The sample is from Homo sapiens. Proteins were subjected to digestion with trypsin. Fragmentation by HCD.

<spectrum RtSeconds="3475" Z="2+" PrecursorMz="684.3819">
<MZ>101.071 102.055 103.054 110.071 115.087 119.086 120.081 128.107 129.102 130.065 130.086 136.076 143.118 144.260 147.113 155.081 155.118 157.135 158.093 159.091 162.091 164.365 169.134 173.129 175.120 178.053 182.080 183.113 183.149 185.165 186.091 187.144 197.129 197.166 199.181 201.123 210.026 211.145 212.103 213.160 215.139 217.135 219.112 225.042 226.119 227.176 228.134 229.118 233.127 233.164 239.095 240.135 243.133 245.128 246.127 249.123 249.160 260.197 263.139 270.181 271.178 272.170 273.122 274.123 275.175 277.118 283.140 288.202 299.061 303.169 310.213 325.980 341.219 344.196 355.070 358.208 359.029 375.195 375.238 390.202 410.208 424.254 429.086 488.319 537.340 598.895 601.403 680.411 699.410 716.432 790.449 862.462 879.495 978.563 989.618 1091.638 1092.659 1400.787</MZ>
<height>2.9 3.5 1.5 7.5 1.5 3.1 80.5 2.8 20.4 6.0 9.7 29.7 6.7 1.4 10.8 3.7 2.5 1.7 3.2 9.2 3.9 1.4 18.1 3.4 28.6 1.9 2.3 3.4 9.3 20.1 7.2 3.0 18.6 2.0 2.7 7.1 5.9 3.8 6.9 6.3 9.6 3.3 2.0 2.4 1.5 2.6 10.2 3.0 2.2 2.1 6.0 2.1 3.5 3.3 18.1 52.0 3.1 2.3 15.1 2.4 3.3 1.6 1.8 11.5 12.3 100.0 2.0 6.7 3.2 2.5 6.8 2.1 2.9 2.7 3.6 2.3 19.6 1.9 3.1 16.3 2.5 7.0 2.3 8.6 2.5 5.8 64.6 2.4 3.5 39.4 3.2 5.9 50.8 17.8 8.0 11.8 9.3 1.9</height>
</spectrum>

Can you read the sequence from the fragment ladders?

From precursor m/z 684.3819 and charge 2+, the neutral mass comes to 1366.749 Da.

y ladder (C-terminus first), start = water + proton (19.018):
y1 175.120: +156.102 = R
y2 288.202: +113.082 = L/I
y3 375.238: +87.036 = S
y4 488.319: +113.081 = L/I
y5 601.403: +113.084 = L/I
y6 716.432: +115.029 = maybe D
y7 879.495: +163.063 = Y
y8 978.563: +99.068 = V
y9 1091.638: +113.075 = L/I
From the last y ion up to MH+: 276.12 = a gap that fits E + F (order open)

The b-ion series, read from the N-terminus, with a start of 1.007 (one proton):
b2 277.118: +276.111 = a gap that fits E + F (order open)
b3 390.202: +113.084 = L/I

Sequence with mass gaps: [276.111 Da]LVY[115.029 Da]LLSLR. Any L could be I.

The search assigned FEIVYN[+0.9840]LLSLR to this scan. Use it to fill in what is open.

- FE: calculated 276.111, observed 276.111
- N[+0.9840]: calculated 115.027, observed 115.029
The peptide's calculated mass is 1366.750 Da.

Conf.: 0.99
Peak annotations: 175.120 [y1 +R], 288.202 [y2 +L], 375.238 [y3 +S], 488.319 [y4 +L], 601.403 [y5 +L], 716.432 [y6 +N[+0.9840]], 879.495 [y7 +Y], 978.563 [y8 +V], 1091.638 [y9 +I], 277.118 [b2 +FE], 390.202 [b3 +I], 158.093 [y1-NH3], 271.178 [y2-NH3], 358.208 [y3-NH3], 699.410 [y6-NH3], 862.462 [y7-NH3], 249.123 [a2], 173.129 [int. LS-CO], 183.113 [int. LS-H2O], 185.165 [int. IV-CO], 199.181 [int. LL-CO], 201.123 [int. LS], 213.160 [int. IV], 215.139 [int. EI-CO], 227.176 [int. LL], 229.118 [int. N[+0.9840]L], 243.133 [int. EI], 263.139 [int. VY], 102.055 [immonium E], 120.081 [immonium F], 136.076 [immonium Y]